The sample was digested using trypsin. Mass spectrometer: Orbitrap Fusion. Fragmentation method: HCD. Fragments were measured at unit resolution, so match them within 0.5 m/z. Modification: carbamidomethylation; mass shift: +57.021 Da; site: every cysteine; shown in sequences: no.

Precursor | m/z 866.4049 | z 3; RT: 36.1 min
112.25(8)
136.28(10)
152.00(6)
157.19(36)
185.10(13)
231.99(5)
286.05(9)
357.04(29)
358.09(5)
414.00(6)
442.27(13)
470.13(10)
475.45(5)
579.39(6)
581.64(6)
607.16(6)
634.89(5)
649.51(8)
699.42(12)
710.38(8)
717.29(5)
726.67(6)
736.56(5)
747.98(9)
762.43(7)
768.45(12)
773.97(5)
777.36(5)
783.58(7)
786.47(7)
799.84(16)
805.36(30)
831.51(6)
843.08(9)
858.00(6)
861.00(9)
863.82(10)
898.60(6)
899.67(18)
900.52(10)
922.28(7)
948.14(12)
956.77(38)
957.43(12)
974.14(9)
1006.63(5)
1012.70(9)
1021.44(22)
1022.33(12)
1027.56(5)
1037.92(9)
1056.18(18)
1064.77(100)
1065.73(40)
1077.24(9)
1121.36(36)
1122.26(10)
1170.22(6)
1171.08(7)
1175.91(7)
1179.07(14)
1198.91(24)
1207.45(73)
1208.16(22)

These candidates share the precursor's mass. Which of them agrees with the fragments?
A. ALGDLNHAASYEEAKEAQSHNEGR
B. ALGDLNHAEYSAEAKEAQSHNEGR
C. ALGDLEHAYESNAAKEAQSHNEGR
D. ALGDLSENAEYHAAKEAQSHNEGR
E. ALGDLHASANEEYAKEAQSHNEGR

D. How many b and y ions does each candidate match? 13 for A, 13 for B, 14 for C, 18 for D and 14 for E.

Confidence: 0.99
Identified fragments:
157.19	a2 or y1-H2O
185.10	b2
231.99	y2
357.04	b4
358.09	b4 M+1
442.27	a5
470.13	b5
649.51	y12^2+
699.42	y6
747.98	y20^3+
799.84	y14^2+
805.36	y22^3+
863.82	y15^2+
899.67	y16^2+
956.77	y17^2+
1021.44	y18^2+
1027.56	y9
1064.77	y19^2+
1121.36	y20^2+
1207.45	y22^2+